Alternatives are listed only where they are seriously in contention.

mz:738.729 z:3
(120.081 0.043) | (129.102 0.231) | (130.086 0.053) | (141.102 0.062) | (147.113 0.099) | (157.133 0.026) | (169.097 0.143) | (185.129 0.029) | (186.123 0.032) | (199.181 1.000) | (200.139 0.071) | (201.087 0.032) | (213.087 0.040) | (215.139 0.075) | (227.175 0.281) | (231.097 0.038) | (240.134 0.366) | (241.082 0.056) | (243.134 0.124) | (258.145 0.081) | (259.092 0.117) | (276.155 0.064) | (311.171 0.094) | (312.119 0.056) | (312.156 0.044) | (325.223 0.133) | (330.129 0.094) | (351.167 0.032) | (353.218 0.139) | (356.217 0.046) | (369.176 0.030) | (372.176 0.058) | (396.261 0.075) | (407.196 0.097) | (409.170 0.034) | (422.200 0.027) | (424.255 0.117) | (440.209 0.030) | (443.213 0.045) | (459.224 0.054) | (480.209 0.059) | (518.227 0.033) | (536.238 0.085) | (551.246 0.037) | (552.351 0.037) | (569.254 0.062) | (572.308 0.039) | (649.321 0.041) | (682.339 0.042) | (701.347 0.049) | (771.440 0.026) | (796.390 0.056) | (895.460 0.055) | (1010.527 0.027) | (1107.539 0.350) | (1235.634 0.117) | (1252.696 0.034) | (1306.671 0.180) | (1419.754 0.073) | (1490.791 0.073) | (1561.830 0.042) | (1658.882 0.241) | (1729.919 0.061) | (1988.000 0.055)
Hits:
1. IIEEAPAAIAKPDVFIEMEK | 0.99
Molecular formula: C101H164N22O31S; Monoisotopic mass: 2213.1654 Da; Matched intensity: 89%; Bond coverage: 17 of 19; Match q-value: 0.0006; Residues whose order the peaks leave open: P12-D13
What each peak is:
- 147.113: y1+
- 276.155: y2+
- 407.196: y3+
- 536.238: y4+
- 649.321: y5+
- 796.390: y6+
- 895.460: y7+
- 1107.539: y9+
- 1235.634: y10+
- 1306.671: y11+
- 1419.754: y12+
- 1490.791: y13+
- 1561.830: y14+
- 1658.882: y15+
- 1729.919: y16+
- 1988.000: y18+
- 227.175: b2+
- 356.217: b3+
- 129.102: y1-H2O+
- 130.086: y1-NH3+
- 258.145: y2-H2O+
- 518.227: y4-H2O+
- 199.181: a2+
- 141.102: internal AP-CO
- 157.133: internal AI-CO
- 169.097: internal AP
- 185.129: internal AI
- 200.139: internal AK
- 201.087: internal EA
- 213.087: internal PD
- 215.139: internal IE-CO
- 231.097: internal EE-CO
- 240.134: internal APA
- 241.082: internal EE-H2O
- 243.134: internal IE
- 259.092: internal EE
- 311.171: internal APAA
- 312.119: internal EEA-H2O
- 312.156: internal PDV
- 330.129: internal EEA
- 353.218: internal PAAI
- 369.176: internal EAPA
- 372.176: internal IEE
- 424.255: internal PAAIA
- 443.213: internal IEEA
- 459.224: internal PDVF
- 552.351: internal PAAIAK
- 572.308: internal PDVFI
- 701.347: internal PDVFIE
- 120.081: F immonium

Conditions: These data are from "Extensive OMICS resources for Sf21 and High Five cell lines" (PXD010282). Species listed for the study: Spodoptera frugiperda and Trichoplusia ni. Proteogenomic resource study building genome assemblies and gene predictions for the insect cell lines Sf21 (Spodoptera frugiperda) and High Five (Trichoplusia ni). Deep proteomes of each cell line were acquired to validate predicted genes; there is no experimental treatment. Experimental condition: strain: Sf21; material: cells; extract: tryptic peptides, high pH reversed-phase prefractionated; method: MaxQuant Andromeda peak list, HCD FTMS. Proteolytic enzyme: trypsin. These are deconvoluted peaks, so an ion of higher charge, the precursor included, can appear at its 1+ m/z.